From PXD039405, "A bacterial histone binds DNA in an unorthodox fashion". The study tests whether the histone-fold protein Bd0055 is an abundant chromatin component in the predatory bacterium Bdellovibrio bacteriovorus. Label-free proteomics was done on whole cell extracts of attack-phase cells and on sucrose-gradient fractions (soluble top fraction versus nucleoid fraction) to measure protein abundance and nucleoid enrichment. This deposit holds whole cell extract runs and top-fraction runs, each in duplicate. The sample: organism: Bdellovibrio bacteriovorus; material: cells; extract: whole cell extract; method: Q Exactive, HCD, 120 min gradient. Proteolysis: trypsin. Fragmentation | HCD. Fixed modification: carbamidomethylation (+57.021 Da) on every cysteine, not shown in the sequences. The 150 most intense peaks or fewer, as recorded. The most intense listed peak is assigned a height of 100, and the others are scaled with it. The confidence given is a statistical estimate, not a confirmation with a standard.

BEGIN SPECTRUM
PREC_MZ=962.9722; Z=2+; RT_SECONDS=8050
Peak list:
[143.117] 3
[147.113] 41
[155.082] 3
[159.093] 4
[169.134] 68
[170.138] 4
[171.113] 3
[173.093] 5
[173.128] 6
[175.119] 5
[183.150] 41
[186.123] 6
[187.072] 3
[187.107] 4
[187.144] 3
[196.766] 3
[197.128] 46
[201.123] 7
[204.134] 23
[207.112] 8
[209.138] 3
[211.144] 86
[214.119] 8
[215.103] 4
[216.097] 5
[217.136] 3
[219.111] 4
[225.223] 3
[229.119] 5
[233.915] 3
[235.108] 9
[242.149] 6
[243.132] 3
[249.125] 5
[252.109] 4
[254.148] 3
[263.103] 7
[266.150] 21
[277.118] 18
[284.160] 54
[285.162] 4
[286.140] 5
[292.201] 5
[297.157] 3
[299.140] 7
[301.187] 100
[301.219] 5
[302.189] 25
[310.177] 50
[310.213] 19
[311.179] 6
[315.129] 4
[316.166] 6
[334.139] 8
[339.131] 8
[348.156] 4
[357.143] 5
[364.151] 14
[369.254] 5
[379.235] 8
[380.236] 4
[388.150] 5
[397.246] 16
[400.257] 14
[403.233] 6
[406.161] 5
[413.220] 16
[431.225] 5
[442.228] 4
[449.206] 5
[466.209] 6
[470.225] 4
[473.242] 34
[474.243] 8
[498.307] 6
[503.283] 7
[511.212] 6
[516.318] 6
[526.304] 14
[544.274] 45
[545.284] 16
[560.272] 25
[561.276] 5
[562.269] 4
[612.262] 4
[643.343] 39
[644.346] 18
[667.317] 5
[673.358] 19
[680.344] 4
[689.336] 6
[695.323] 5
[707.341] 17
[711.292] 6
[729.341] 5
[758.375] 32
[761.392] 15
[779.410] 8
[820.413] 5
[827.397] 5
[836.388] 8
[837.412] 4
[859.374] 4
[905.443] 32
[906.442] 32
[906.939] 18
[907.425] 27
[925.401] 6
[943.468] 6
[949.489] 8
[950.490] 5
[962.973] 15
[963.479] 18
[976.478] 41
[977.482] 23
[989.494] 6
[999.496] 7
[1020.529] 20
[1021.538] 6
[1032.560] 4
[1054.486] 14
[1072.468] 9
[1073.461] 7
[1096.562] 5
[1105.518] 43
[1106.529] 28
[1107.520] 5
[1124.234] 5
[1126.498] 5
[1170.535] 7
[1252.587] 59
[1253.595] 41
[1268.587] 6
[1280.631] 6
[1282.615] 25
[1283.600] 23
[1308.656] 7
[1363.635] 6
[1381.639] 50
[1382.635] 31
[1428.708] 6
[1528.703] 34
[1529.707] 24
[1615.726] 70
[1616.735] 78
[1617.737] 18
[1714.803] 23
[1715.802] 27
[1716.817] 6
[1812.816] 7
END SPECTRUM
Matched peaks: {"147.113": "y1 +K", "310.177": "y2 +Y", "473.242": "y3 +Y", "544.274": "y4 +A", "643.343": "y5 +V", "758.375": "y6 +D", "905.443": "y7 +F", "976.478": "y8 +A", "1105.518": "y9 +E", "1252.587": "y10 +F", "1381.639": "y11 +E", "1528.703": "y12 +F", "1615.726": "y13 +S", "1714.803": "y14 +V", "211.144": "b2 +IP", "310.213": "b3 +V", "397.246": "b4 +S", "673.358": "b6 +FE", "820.413": "b7 +F", "1282.615": "b11", "292.201": "b3-H2O", "379.235": "b4-H2O", "526.304": "b5-H2O", "183.150": "a2", "962.973": "prec++", "143.117": "internal-VA-CO", "169.134": "internal-PV-CO", "171.113": "internal-VA", "187.107": "internal-VS", "197.128": "internal-PV", "207.112": "internal-SF-CO", "215.103": "internal-DV", "219.111": "internal-AF", "235.108": "internal-SF", "249.125": "internal-FE-CO", "263.103": "internal-FD", "266.150": "internal-PVS-H2O", "277.118": "internal-FE", "284.160": "internal-PVS", "286.140": "internal-DVA", "334.139": "internal-AFD", "348.156": "internal-FEA", "364.151": "internal-SFE", "388.150": "internal-EFE-H2O", "406.161": "internal-EFE", "449.206": "internal-DVAY", "560.272": "internal-PVSFE", "707.341": "internal-PVSFEF", "170.138": "internal-PV-CO isotope", "285.162": "internal-PVS isotope", "311.179": "y2 isotope", "380.236": "b4-H2O isotope", "474.243": "y3 isotope", "561.276": "internal-PVSFE isotope", "644.346": "y5 isotope", "906.442": "y7 isotope", "963.479": "prec++ isotope", "977.482": "y8 isotope", "1106.529": "y9 isotope", "1253.595": "y10 isotope", "1382.635": "y11 isotope", "1529.707": "y12 isotope", "1616.735": "y13 isotope", "1617.737": "y13 2nd isotope", "1715.802": "y14 isotope", "1716.817": "y14 2nd isotope"}
Suggested sequence: IPVSFEFEAFDVAYYK
Estimated probability: 99%
Could also be: n/a
Formula: C95H129N17O26; Calculated mass: 1923.9295 Da; Bonds covered: 14 of 15; Source protein: Uncharacterized protein (Bd2726, Q6MJP4); Precursor neutral mass: 1923.930 Da; Residues whose order the peaks leave open: I1-P2
Probable co-eluting peptide: GGHVDLTVLGAMEVDETGSIANWMVPGK (3+, m/z 961.80): y2 204.134, b3 252.109, y3 301.187, y4 400.257, b5 466.209, b8 779.410, b13 1280.631